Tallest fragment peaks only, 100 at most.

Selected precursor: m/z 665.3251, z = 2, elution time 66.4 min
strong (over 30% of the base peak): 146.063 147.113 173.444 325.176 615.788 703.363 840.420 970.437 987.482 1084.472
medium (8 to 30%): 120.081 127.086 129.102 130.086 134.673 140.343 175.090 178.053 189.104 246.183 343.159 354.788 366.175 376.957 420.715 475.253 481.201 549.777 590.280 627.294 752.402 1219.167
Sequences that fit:
1. VDQFHLDDNVK | very strong, 99%
Elemental formula: C58H88N16O20 | Error: -0.3 ppm | Intensity explained: 55% | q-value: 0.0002 | From protein: Serine/threonine-protein kinase 31 (Stk31, Q99MW1) | Location: 939-949 | Protein's organism: Mus musculus
Fragment annotation:
  120.081 F immonium
  129.102 y1-H2O
  130.086 y1-NH3
  147.113 y1
  246.183 y2
  343.159 b3
  420.715 y7²⁺
  475.253 y4
  590.280 y5
  615.788 y10²⁺
  627.294 b5
  703.363 y6
  840.420 y7
  970.437 b8
  987.482 y8
  1084.472 b9

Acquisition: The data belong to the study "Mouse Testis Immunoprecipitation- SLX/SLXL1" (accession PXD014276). Sample species: Mus musculus. Sample conditions: material: testis lysate; treatment: SLX/SLXL1 antibody immunoprecipitation. Cleavage enzyme: trypsin. Fragmentation was carried out by HCD.